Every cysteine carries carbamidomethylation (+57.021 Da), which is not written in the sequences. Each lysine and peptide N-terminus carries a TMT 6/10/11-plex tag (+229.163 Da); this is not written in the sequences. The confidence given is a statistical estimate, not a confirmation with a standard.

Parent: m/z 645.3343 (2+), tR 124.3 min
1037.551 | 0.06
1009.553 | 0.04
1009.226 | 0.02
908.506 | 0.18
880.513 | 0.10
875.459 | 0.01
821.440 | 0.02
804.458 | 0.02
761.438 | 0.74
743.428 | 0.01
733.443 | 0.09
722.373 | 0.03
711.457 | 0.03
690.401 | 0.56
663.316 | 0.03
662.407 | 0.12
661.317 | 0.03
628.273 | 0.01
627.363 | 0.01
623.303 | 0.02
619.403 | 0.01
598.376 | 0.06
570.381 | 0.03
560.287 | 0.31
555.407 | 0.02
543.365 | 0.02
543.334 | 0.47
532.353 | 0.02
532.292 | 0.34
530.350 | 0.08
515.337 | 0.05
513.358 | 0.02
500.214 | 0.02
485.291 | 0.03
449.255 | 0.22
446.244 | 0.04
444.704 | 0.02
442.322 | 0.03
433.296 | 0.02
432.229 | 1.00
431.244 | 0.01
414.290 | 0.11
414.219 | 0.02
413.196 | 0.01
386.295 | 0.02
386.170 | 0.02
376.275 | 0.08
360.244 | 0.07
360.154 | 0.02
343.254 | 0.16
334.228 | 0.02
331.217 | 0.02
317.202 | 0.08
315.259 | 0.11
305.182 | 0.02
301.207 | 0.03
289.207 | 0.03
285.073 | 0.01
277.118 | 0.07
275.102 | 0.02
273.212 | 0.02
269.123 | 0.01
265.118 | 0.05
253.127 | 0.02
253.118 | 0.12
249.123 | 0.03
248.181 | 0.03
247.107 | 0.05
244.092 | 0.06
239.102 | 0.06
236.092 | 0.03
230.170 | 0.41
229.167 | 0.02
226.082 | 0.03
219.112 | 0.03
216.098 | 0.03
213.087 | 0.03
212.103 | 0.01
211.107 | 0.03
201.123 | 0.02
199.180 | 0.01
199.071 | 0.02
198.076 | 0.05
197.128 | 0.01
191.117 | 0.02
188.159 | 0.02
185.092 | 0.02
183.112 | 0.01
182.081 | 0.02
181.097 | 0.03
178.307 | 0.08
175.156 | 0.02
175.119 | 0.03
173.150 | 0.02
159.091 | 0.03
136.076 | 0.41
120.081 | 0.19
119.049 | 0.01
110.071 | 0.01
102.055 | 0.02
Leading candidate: IAEFAFEYA
Probability: 99%
Mods: only the fixed ones; Elemental formula: C60[13C]4H89N10[15N]O17; Cleavages seen: 7 of 8; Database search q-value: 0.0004; From protein: Isocitrate dehydrogenase [NAD] subunit alpha, mitochondrial (Idh3a, Q9D6R2); Protein's organism: Mus musculus; Measured neutral mass: 1288.654 Da; Cleavage: one end was not made by the enzyme
Ions assigned:
y2 +YA: 253.118
b1 +I: 343.254
b2 +A: 414.290
b3 +E: 543.334
b4 +F: 690.401
b5 +A: 761.438
b6 +F: 908.506
b7 +E: 1037.551
b5-H2O: 743.428
a1: 315.259
a2: 386.295
a3: 515.337
a4: 662.407
a5: 733.443
a6: 880.513
a7: 1009.553
internal FA-CO: 191.117
internal FA: 219.112
internal EF-CO: 249.123
internal EF: 277.118
Imm-E: 102.055
Imm-F: 120.081
Imm-Y: 136.076
cleaved tag: 230.170

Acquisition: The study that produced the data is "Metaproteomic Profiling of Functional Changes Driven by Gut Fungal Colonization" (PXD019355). Organism(s): Mus musculus. Sample conditions: material: jejunal tissue. The digesting enzyme was trypsin. The spectra come from Orbitrap Fusion Lumos, and fragmentation was by HCD.